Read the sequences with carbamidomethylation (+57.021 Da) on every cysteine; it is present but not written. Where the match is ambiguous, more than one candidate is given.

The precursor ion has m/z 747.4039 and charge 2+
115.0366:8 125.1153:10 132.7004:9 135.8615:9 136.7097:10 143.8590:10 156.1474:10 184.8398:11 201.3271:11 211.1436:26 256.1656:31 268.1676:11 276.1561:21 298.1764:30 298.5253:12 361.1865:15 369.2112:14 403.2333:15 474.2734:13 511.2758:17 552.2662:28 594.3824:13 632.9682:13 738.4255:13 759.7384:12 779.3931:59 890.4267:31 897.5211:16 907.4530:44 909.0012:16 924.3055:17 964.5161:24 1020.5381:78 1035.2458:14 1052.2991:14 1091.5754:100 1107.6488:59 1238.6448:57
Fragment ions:
y9 1091.5754
y8 1020.5381
y6 779.3931
y10 1238.6448
y7 907.4530
b3 256.1656
y7-NH3 890.4267
y4 552.2662
y2 276.1561
b4 403.2333
b5 474.2734
Match: AALFALQNLFEEK, confident
Formula: C70H108N16O20
Matched intensity: 53%
Cleavages seen: 7 of 12
Observed mass: 1492.793 Da

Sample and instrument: The sample derives from Homo sapiens. Proteolytic enzyme: trypsin. The measurements were made on Orbitrap Fusion Lumos. The peak lists were processed by MaxQuant, which moves fragments of known charge to their 1+ m/z.